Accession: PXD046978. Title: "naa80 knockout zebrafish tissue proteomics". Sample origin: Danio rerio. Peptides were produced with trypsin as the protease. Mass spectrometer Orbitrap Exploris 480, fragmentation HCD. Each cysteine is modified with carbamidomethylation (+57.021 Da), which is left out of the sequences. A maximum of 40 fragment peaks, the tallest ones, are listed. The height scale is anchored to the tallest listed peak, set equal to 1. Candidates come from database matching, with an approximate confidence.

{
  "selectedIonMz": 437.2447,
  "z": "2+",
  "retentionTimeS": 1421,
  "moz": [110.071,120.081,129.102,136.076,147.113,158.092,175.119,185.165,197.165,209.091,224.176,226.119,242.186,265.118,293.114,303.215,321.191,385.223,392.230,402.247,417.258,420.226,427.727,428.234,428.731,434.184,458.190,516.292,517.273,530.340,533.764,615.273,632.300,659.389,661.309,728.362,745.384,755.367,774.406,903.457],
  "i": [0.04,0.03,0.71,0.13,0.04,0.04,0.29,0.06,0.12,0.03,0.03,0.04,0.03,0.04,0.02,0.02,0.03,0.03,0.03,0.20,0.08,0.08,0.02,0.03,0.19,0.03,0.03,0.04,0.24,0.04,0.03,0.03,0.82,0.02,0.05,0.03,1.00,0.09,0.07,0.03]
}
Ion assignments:
175.119 → y1
402.247 → y3
517.273 → y4
632.300 → y5
745.384 → y6
242.186 → b2
158.092 → y1-17
385.223 → y3-17
615.273 → y5-17
728.362 → y6-17
224.176 → b2-18
428.234 → parent-18(2+)
428.731 → parent-17(2+)
458.190 → LDDN internal
Likeliest peptide: KLDDNIR
Estimated probability: 99%
Also possible: nothing close
PTMs: none | Calculated monoisotopic mass: 872.4716 Da | Share of listed intensity explained: 61% | Bond coverage: 5 of 6 | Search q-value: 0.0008 | Precursor neutral mass: 872.475 Da | Residues whose order the peaks leave open: N5-I6
Probable co-eluting peptide: NKYEDEINKR, charge 3, m/z 436.89; its peaks: y2 303.215, y3 417.258, y4 530.340, y6 774.406, y7 903.457